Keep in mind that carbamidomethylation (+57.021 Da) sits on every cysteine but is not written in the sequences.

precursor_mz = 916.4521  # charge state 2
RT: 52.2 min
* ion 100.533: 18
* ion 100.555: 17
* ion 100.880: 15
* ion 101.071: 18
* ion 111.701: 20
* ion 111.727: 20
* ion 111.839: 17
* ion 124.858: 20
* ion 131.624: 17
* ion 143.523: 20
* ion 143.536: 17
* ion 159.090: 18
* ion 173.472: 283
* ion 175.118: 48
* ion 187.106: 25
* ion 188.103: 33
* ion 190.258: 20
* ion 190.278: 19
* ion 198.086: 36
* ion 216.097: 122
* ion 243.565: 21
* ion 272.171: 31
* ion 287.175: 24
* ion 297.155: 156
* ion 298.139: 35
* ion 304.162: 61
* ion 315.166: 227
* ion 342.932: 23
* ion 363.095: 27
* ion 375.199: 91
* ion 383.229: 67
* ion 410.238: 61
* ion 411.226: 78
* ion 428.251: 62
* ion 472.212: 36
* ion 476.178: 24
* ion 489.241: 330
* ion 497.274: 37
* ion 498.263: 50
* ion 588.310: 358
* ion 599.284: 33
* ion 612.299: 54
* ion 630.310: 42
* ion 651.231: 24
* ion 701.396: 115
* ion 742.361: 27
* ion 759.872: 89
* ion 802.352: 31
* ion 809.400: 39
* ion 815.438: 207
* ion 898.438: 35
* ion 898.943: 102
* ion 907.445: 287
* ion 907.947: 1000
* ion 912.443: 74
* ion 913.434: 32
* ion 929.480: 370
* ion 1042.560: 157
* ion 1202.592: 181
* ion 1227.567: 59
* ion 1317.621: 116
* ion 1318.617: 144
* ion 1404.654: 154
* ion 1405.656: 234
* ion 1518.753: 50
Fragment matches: 175.118 y1 | 304.162 y2 | 375.199 y3 | 489.241 y4 | 588.310 y5 | 701.396 y6 | 815.438 y7 | 929.480 y8 | 1042.560 y9 | 1202.592 y10 | 1317.621 y11 | 1404.654 y12 | 216.097 b2 | 315.166 b3 | 428.251 b4 | 630.310 b6 | 472.212 y4-NH3 | 198.086 b2-H2O | 297.155 b3-H2O | 298.139 b3-NH3 | 410.238 b4-H2O | 411.226 b4-NH3 | 497.274 b5-H2O | 612.299 b6-H2O | 1227.567 b11-NH3 | 101.071 a1 | 188.103 a2 | 287.175 a3 | 907.445 parent-H2O++ | 907.947 parent-NH3++ | 187.106 SV internal | 363.095 SDC internal | 476.178 LSDC internal | 1318.617 y11 iso1 | 1405.656 y12 iso1
Sequence: QSVLSDCLNNIVNAER (99%)
Modified residues: only the fixed ones
Theoretical neutral mass: 1830.8894 Da
Precursor error: +0.1 ppm
Bonds covered: 14 of 15
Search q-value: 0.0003
Precursor neutral mass: 1830.890 Da
Order not shown by the fragments: Q1-S2

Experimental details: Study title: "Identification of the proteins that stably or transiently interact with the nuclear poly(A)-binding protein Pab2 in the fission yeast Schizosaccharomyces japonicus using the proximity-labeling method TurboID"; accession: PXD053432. The sample is from Schizosaccharomyces japonicus. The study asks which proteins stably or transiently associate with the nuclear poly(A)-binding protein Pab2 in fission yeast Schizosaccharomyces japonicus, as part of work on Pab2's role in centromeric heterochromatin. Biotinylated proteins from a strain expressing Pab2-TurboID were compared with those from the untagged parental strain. Experimental condition: material: vegetative cells; genotype: Pab2-TurboID fusion; treatment: bait: Pab2-TurboID proximity labeling; extract: streptavidin enrichment of biotinylated proteins. Proteins were proteolysed with trypsin. Spectra were acquired by HCD fragmentation; the instrument was Orbitrap Fusion.